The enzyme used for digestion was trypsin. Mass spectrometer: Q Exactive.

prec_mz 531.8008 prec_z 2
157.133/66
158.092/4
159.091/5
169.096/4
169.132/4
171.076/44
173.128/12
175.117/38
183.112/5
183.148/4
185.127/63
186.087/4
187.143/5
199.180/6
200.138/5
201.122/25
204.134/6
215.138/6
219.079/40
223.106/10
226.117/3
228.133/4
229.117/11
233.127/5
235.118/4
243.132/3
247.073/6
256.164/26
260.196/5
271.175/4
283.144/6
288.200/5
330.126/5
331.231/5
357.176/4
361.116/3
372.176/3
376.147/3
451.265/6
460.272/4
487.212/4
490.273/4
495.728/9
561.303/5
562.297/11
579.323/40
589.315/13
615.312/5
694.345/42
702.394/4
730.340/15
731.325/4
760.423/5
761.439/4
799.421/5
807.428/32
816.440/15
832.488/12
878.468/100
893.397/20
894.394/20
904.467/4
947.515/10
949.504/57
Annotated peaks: y7 at 878.468, a2 at 157.133, b2 at 185.127, y8 at 949.504, y5 at 694.345, y4 at 579.323, y1 at 175.117, y6 at 807.428, b3 at 256.164, int. LD-CO at 201.122, int. LD at 229.117, y4-NH3 at 562.297, y3 at 451.265, y2 at 288.200, y1-NH3 at 158.092, y2-NH3 at 271.175, int. LDQ at 357.176
Call: IAALDQYIR
Match probability: 99%
PTMs: none
Molecular formula: C48H79N13O14
Monoisotopic mass: 1061.5869 Da
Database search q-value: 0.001
Observed mass: 1061.587 Da
Order taken from the database: none